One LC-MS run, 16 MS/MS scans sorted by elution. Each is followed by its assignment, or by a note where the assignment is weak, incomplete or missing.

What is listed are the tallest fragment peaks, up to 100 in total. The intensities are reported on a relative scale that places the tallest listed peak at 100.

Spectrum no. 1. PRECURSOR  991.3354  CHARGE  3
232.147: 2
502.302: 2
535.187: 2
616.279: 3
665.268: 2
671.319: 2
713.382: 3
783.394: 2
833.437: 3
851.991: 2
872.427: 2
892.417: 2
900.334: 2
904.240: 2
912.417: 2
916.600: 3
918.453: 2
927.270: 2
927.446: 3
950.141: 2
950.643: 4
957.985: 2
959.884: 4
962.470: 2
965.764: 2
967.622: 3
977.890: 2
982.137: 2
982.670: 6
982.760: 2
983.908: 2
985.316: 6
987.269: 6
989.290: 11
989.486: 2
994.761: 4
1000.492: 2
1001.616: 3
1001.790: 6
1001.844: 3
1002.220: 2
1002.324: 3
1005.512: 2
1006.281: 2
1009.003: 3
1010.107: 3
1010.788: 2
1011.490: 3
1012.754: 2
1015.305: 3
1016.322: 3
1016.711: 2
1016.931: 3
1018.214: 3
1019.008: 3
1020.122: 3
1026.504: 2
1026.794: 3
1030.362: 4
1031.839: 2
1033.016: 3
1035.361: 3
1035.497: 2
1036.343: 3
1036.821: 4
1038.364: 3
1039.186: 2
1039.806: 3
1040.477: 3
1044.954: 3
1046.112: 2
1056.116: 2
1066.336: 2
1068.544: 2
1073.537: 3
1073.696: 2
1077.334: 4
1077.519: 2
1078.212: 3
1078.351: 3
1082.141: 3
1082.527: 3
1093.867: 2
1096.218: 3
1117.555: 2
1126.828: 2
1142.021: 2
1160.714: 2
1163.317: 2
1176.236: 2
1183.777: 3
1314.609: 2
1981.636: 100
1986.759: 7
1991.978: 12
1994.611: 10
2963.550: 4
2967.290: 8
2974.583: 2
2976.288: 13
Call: no peptide assigned

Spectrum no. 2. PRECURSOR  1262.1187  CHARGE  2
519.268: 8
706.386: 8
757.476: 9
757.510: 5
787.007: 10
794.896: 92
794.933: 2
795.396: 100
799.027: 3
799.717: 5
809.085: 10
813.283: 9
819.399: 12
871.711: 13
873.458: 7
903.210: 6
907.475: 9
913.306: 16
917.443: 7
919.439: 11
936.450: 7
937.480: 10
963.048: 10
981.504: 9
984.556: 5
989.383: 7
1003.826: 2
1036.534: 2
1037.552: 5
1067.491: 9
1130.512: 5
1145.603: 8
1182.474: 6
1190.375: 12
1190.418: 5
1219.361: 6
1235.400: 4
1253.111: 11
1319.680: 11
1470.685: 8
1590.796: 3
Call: none found

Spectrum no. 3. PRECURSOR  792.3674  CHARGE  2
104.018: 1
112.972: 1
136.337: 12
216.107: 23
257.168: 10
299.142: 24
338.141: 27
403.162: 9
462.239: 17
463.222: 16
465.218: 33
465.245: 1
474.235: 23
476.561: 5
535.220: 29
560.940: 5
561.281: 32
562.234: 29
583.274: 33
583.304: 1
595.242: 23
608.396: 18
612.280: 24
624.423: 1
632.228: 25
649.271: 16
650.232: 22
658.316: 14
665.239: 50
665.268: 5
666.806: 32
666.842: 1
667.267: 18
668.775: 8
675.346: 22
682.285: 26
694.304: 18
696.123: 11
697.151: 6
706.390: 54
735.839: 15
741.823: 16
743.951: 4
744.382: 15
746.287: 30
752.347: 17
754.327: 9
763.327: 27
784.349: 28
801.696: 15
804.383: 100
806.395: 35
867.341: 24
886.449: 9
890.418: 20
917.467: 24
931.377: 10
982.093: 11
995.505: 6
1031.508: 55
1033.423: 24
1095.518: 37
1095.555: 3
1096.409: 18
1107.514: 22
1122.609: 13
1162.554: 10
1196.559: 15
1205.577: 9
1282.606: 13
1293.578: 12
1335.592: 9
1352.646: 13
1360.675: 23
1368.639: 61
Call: NTSSYNIENVNNSK
Confidence: highly likely
Explained peaks: 535.220 [b5-H2O], 658.316 [y6-NH3], 667.267 [b6], 675.346 [y6], 763.327 [b7-NH3], 804.383 [y7], 917.467 [y8], 1031.508 [y9], 1368.639 [y12]

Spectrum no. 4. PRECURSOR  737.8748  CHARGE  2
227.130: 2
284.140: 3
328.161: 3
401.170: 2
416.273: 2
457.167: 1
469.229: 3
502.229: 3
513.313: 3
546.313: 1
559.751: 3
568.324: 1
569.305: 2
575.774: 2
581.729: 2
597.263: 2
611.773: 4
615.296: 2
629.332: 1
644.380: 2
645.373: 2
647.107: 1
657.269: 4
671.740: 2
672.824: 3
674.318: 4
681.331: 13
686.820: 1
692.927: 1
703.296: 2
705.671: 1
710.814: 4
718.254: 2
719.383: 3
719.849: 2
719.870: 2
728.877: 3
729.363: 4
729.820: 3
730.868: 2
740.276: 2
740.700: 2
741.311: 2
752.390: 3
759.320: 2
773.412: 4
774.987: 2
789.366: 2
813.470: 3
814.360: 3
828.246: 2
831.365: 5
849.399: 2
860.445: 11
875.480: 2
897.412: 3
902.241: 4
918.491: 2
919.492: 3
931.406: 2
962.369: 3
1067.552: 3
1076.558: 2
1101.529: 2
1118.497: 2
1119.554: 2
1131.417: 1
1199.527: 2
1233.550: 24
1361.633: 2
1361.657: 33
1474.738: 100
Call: IKDEESEVEQLR
Confidence: highly likely
Explained peaks: 469.229 [b4-NH3], 615.296 [b5], 644.380 [y5], 672.824 [y11-NH3^2], 681.331 [y11^2], 728.877 [p-H2O^2], 729.363 [p-NH3^2], 773.412 [y6], 814.360 [b7-NH3], 831.365 [b7], 860.445 [y7], 1233.550 [y10], 1361.657 [y11], 1474.738 [p]

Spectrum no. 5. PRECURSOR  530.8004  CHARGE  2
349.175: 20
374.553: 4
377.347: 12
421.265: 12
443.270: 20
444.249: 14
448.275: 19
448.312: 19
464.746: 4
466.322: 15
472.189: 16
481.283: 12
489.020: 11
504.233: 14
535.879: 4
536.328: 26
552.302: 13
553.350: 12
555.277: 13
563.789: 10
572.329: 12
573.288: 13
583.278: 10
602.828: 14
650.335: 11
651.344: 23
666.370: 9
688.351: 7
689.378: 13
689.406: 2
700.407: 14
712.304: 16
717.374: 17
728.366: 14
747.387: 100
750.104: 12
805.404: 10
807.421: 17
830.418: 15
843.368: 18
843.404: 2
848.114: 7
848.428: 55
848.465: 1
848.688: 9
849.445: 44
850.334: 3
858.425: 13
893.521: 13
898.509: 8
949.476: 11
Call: VITPSTISDK
Confidence: more likely than not
Explained peaks: 349.175 [y3], 444.249 [y4-H2O], 650.335 [y6], 747.387 [y7], 830.418 [y8-H2O], 848.428 [y8]

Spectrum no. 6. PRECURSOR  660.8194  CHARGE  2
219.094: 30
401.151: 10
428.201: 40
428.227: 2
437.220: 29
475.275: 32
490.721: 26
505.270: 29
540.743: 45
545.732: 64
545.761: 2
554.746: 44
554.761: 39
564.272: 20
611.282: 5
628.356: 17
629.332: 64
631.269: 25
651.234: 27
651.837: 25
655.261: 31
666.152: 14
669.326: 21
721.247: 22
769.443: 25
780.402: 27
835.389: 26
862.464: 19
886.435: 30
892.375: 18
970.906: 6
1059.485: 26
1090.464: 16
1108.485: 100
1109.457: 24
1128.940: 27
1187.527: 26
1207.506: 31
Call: no reliable match

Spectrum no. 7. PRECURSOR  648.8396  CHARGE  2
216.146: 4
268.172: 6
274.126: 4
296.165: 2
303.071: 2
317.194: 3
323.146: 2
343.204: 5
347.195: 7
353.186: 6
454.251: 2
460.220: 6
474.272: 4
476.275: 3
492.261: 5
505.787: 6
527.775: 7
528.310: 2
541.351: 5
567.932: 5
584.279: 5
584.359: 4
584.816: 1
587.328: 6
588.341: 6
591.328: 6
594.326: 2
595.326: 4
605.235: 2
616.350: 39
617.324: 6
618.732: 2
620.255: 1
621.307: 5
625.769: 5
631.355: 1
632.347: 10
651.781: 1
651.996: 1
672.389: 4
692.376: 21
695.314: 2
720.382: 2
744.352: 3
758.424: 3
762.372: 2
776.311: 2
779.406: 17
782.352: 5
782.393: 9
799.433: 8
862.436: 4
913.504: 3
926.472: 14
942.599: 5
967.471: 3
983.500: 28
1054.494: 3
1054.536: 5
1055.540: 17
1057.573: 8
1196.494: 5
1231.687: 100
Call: EIAGFSPYEKR
Confidence: almost certain
Explained peaks: 296.165 [b3-H2O], 353.186 [b4-H2O], 492.261 [y8^2], 527.775 [y9^2], 595.326 [y4], 692.376 [y5], 762.372 [y6-NH3], 779.406 [y6], 926.472 [y7], 983.500 [y8], 1054.536 [y9]

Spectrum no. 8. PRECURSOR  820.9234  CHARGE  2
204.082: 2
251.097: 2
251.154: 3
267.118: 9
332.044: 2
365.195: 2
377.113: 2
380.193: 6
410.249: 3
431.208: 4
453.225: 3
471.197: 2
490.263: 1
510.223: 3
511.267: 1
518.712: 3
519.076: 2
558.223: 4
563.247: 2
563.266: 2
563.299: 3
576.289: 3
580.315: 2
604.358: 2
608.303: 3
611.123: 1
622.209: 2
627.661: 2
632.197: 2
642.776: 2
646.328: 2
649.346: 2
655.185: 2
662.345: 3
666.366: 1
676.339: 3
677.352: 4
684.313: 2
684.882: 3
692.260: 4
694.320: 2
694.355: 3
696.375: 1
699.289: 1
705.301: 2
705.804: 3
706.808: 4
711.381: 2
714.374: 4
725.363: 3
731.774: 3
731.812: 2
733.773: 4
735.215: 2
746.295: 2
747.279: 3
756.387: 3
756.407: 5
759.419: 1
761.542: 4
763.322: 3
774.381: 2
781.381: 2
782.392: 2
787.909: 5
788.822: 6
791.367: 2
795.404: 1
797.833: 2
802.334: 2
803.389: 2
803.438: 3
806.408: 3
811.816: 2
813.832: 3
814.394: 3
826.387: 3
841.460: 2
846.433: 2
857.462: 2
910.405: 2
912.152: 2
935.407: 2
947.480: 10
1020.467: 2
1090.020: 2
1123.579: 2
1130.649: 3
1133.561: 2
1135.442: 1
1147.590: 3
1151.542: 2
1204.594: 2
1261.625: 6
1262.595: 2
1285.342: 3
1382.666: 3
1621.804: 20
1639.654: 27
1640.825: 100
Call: EHINSLTDQIAGTNK
Confidence: highly likely
Explained peaks: 380.193 [b3], 490.263 [y5], 563.266 [b5-H2O], 576.289 [b10^2], 676.339 [b6-H2O], 694.355 [b6], 714.374 [y7-NH3], 756.387 [y14^2], 795.404 [b7], 846.433 [y8], 947.480 [y9], 1020.467 [b9-H2O], 1133.561 [b10-H2O], 1147.590 [y11], 1204.594 [b11-H2O], 1261.625 [y12], 1262.595 [b12-NH3], 1640.825 [p]

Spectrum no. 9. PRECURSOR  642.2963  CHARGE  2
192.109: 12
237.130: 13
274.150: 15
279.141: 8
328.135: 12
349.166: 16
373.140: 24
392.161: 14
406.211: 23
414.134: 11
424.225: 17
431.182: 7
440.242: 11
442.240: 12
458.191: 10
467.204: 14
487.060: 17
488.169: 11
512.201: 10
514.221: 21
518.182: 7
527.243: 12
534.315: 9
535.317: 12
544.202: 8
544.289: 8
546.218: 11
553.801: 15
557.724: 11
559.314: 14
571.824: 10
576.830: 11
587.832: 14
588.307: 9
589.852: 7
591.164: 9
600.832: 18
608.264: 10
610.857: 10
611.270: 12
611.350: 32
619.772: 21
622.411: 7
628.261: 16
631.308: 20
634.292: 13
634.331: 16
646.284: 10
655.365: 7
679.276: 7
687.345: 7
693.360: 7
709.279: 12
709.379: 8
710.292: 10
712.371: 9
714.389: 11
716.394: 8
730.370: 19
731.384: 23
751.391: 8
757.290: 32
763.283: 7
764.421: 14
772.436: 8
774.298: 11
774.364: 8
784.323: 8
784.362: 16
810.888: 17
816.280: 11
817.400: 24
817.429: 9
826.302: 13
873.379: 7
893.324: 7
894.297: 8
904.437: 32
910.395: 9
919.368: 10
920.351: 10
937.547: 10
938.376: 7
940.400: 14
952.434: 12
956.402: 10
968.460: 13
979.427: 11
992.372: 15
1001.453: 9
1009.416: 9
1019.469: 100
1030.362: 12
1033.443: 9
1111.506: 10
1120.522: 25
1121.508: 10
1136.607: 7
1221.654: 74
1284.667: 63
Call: YTDSSVSSFYK
Confidence: almost certain
Explained peaks: 527.243 [y4-NH3], 631.308 [y5], 712.371 [y6-H2O], 730.370 [y6], 817.400 [y7], 904.437 [y8], 956.402 [b9-H2O], 1001.453 [y9-H2O], 1019.469 [y9], 1120.522 [y10]

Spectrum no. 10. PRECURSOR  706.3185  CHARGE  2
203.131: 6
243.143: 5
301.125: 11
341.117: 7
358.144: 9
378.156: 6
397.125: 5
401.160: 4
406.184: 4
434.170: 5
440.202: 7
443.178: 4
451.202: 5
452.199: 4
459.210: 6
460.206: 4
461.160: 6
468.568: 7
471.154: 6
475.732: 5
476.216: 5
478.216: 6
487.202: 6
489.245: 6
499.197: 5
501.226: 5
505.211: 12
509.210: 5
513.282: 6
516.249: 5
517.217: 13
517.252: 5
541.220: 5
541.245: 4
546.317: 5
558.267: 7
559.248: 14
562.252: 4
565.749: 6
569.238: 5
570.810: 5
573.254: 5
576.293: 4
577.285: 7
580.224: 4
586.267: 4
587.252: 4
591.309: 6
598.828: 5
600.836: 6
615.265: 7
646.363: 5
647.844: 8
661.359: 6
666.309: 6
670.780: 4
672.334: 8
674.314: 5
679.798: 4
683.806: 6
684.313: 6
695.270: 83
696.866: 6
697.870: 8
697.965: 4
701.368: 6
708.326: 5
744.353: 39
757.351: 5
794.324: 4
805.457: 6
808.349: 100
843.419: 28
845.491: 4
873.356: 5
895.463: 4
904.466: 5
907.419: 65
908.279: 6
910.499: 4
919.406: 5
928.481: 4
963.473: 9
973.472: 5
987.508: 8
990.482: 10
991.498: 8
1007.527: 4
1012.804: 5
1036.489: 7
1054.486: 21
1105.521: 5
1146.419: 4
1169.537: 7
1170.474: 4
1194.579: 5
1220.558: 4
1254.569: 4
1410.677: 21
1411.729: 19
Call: GANDFVLDEM[+15.9949]ER
Confidence: almost certain
Explained peaks: 341.117 [b4-NH3], 358.144 [b4], 434.170 [y3-NH3], 451.202 [y3], 476.216 [NDFV internal], 487.202 [b5-H2O], 505.211 [b5], 586.267 [b6-H2O], 587.252 [b6-NH3], 674.314 [p-CH4SO^2], 695.270 [y5], 744.353 [y6-CH4SO], 808.349 [y6], 843.419 [y7-CH4SO], 907.419 [y7], 1036.489 [y8-H2O], 1054.486 [y8], 1105.521 [y9-CH4SO], 1169.537 [y9]

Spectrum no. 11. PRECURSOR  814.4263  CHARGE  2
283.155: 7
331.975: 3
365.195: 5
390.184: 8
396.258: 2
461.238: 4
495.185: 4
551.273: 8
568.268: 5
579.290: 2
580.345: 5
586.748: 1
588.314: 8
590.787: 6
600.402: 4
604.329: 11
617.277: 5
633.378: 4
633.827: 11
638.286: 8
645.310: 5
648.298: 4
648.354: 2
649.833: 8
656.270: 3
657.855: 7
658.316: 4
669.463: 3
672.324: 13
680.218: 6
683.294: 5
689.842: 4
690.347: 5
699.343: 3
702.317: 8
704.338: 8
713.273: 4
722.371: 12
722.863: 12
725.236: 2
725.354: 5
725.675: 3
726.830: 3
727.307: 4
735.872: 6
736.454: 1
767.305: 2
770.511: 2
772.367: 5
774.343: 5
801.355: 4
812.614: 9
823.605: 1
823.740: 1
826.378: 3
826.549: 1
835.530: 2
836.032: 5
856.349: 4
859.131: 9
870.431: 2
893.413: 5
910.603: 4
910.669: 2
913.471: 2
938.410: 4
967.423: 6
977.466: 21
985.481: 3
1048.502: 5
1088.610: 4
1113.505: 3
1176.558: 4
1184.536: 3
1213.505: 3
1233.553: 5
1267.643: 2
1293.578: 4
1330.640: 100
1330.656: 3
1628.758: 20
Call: AILPGGAAPEM[+15.9949]ELSQK
Confidence: highly likely
Explained peaks: 551.273 [y10-H2O^2], 580.345 [b7], 604.329 [y5], 633.378 [b8-H2O], 722.371 [y14^2], 913.471 [y8-CH4SO], 977.466 [y8], 1048.502 [y9], 1176.558 [y11], 1330.640 [y13]

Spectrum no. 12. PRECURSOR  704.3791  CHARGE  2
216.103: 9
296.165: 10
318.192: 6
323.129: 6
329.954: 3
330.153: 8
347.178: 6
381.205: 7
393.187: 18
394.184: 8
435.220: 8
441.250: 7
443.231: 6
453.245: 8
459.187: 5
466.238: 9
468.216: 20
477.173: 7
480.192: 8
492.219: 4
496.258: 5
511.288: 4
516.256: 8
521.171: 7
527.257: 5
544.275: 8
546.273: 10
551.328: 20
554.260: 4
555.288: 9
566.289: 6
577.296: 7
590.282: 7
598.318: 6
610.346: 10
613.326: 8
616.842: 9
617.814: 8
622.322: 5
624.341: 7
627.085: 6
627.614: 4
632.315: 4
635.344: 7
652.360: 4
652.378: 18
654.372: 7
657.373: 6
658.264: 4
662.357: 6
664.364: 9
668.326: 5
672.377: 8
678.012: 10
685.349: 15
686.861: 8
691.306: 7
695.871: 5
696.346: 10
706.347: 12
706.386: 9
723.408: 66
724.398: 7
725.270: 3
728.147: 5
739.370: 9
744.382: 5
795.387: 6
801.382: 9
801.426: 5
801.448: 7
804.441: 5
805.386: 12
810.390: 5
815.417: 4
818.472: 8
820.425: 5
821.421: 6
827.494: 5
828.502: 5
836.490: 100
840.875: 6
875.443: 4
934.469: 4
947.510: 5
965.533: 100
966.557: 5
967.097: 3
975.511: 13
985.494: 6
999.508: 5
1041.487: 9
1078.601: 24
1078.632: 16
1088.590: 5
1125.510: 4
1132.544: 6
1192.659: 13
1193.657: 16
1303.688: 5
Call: NTNIEIATQYIK
Confidence: almost certain
Explained peaks: 443.231 [b4], 551.328 [y4], 554.260 [b5-H2O], 635.344 [y5-NH3], 652.360 [y5], 668.326 [b6-NH3], 685.349 [b6], 695.871 [p-NH3^2], 706.386 [y6-NH3], 723.408 [y6], 739.370 [b7-NH3], 818.472 [y7-H2O], 836.490 [y7], 947.510 [y8-H2O], 965.533 [y8], 985.494 [b9], 1078.601 [y9], 1192.659 [y10], 1193.657 [y10+i]

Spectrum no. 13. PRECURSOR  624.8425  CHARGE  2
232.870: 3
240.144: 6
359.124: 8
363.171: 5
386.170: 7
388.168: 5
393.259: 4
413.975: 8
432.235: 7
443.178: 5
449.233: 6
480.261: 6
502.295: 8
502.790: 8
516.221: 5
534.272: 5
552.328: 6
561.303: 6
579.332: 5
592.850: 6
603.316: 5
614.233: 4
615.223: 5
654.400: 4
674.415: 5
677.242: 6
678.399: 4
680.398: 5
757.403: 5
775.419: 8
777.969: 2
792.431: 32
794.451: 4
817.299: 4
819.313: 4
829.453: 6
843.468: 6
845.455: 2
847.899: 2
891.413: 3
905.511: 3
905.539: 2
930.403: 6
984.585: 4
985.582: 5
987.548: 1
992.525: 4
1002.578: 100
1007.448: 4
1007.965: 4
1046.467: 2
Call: VM[+15.9949]PINVVGFTR
Confidence: almost certain
Explained peaks: 480.261 [y4], 579.332 [y5], 592.850 [p-CH4SO^2], 678.399 [y6], 775.419 [y7-NH3], 792.431 [y7], 905.511 [y8], 984.585 [y9-H2O], 985.582 [y9-H2O+i], 1002.578 [y9]

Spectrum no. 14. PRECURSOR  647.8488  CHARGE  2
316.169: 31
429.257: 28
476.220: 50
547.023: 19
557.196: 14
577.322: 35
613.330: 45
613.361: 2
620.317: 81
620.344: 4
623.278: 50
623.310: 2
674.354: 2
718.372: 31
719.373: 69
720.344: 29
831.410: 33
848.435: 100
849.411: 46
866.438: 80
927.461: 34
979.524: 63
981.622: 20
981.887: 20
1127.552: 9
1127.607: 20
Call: APFLFPYNTPK
Confidence: highly likely
Explained peaks: 316.169 [b3], 429.257 [b4], 719.373 [y6], 848.435 [y7-H2O], 849.411 [y7-NH3], 866.438 [y7], 979.524 [y8]

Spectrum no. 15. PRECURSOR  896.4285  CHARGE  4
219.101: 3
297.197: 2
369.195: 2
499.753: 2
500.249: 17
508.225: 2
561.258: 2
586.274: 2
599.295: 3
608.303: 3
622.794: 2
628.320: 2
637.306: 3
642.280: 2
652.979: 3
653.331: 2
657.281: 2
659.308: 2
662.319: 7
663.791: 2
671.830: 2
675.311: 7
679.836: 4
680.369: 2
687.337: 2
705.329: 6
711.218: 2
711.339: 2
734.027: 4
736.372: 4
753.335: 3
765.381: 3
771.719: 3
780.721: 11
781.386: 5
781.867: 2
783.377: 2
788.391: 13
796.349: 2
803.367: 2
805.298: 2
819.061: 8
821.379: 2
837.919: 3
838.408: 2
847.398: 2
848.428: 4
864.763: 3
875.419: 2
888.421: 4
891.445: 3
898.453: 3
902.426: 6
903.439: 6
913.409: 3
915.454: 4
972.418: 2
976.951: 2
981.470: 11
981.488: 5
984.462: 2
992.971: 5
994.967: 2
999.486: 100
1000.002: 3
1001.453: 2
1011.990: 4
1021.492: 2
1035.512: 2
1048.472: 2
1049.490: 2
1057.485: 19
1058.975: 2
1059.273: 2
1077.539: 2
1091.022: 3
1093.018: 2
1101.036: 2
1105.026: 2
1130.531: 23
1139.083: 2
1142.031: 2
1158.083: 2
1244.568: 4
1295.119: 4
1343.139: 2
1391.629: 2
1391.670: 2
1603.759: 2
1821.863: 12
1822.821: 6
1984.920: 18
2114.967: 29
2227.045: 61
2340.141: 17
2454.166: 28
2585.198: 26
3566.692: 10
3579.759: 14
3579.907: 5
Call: none found

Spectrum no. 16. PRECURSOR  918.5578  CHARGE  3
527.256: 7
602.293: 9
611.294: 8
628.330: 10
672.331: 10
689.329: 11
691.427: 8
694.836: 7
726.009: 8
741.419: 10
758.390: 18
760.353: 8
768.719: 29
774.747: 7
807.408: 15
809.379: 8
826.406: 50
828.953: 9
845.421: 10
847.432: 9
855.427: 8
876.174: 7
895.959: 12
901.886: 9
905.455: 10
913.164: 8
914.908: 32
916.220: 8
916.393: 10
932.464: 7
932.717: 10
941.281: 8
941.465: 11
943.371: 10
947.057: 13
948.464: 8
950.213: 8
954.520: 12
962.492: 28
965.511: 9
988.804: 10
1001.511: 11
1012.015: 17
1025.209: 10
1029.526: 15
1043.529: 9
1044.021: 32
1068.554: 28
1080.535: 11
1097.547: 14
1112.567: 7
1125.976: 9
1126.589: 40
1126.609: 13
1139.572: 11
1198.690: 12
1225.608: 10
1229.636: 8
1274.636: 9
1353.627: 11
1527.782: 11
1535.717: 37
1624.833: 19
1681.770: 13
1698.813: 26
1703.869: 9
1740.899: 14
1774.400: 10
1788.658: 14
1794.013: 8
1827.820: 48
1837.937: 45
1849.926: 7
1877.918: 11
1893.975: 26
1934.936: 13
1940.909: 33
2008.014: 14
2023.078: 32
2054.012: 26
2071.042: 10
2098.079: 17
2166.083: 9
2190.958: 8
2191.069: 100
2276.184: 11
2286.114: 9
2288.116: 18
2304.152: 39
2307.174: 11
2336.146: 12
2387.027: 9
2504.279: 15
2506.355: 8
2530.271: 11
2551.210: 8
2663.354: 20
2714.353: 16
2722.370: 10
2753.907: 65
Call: unassigned

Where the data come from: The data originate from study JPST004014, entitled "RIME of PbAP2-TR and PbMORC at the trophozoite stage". Sample: Plasmodium berghei. Sample details: material: parasites from infected mouse whole blood; time: 12 h post infection (trophozoite stage); extract: anti-GFP chromatin immunoprecipitation (RIME). enzyme=trypsin.